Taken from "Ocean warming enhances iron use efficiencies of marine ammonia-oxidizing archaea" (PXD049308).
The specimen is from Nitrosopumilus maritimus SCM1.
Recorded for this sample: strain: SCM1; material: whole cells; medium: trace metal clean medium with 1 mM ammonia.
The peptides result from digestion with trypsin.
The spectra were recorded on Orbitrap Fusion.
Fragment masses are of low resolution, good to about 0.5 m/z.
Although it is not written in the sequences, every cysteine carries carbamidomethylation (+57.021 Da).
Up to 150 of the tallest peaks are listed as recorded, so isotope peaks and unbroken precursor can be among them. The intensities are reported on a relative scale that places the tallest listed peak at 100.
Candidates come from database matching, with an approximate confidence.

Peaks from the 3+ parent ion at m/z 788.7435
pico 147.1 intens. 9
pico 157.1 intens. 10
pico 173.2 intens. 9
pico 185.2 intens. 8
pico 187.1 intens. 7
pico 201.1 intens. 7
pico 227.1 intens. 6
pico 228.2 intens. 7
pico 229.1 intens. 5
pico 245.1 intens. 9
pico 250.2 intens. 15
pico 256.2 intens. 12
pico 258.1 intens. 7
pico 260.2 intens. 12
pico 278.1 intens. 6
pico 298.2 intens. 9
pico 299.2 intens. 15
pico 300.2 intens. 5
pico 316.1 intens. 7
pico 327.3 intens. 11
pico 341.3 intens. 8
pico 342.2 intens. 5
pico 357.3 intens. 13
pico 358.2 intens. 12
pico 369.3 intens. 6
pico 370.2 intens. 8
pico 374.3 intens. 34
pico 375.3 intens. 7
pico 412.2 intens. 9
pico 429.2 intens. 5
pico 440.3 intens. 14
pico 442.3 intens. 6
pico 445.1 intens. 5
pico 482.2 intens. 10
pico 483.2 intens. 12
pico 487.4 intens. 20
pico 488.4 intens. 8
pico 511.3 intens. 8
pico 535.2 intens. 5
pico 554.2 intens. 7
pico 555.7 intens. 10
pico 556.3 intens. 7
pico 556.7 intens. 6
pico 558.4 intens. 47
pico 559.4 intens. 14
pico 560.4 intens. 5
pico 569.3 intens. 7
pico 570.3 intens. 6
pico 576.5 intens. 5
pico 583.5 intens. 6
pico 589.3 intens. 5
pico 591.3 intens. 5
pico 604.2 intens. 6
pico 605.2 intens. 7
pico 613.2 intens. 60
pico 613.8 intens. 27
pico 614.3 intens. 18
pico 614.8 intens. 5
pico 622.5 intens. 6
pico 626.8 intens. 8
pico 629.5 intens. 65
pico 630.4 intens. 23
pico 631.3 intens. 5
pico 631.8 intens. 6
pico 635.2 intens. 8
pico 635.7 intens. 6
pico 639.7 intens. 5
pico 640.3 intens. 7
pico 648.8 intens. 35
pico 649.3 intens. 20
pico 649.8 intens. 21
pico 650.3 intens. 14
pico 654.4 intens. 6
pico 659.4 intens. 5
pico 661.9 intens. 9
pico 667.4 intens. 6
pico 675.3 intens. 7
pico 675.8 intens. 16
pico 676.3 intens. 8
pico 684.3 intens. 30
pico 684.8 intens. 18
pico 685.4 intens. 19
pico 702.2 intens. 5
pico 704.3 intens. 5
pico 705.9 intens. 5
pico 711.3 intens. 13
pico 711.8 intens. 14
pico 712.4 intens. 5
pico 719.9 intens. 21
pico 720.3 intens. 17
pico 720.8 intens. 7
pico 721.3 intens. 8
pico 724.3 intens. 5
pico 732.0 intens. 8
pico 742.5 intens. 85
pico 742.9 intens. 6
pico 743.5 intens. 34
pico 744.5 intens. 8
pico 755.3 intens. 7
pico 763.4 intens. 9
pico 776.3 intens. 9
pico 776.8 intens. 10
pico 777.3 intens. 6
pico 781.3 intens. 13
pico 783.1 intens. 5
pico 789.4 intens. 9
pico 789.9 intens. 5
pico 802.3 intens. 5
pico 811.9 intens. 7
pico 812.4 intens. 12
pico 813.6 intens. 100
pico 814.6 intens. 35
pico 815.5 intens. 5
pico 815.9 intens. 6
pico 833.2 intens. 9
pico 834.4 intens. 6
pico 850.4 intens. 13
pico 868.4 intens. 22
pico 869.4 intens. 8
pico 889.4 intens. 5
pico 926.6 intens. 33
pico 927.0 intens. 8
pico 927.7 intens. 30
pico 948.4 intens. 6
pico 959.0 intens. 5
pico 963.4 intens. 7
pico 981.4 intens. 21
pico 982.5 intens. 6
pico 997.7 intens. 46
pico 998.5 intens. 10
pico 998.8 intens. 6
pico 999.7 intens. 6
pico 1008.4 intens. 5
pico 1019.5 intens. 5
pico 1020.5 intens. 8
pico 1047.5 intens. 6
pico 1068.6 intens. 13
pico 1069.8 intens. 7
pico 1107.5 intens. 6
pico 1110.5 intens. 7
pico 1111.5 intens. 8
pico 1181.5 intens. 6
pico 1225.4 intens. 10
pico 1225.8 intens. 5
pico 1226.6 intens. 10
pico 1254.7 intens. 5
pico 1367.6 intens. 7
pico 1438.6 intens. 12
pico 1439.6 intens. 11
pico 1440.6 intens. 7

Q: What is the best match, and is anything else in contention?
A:
* NYKEDMSLEDAAALAIAAINLK	near certain

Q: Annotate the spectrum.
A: {"147.1": "y1+", "250.2": "a2+", "260.2": "y2+", "278.1": "b2+", "357.3": "y3-NH3+", "374.3": "y3+", "375.3": "y3+ isotope", "487.4": "y4+", "488.4": "y4+ isotope", "555.7": "b9++", "558.4": "y5+", "559.4": "y5+ isotope", "613.2": "b10++", "629.5": "y6+", "630.4": "y6+ isotope", "648.8": "b11++", "684.3": "b12++", "719.9": "b13++", "742.5": "y7+", "763.4": "b6-H2O+", "776.8": "b14++", "781.3": "b6+", "811.9": "b15++", "813.6": "y8+", "814.6": "y8+ isotope", "850.4": "b7-H2O+", "868.4": "b7+", "869.4": "b7+ isotope", "926.6": "y9+", "963.4": "b8-H2O+", "981.4": "b8+", "982.5": "b8+ isotope", "997.7": "y10+", "998.5": "y10+ isotope", "1068.6": "y11+", "1069.8": "y11+ isotope", "1110.5": "b9+", "1225.4": "b10+", "1254.7": "y13+", "1367.6": "b12+", "1438.6": "b13+", "1439.6": "b13+ isotope"}

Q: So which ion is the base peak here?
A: Peak at m/z 813.6, assigned y8+: the last 8 residues (AIAAINLK), charge 1+.

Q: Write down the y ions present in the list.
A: y1, y2, y3, y4, y5, y6, y7, y8, y9, y10, y11 and y13.

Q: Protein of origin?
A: Proteasome endopeptidase complex (Nmar_1314, A9A2H1), residues 177 to 198.

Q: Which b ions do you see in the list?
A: b2, b6, b7, b8, b9, b10, b11, b12, b13, b14 and b15.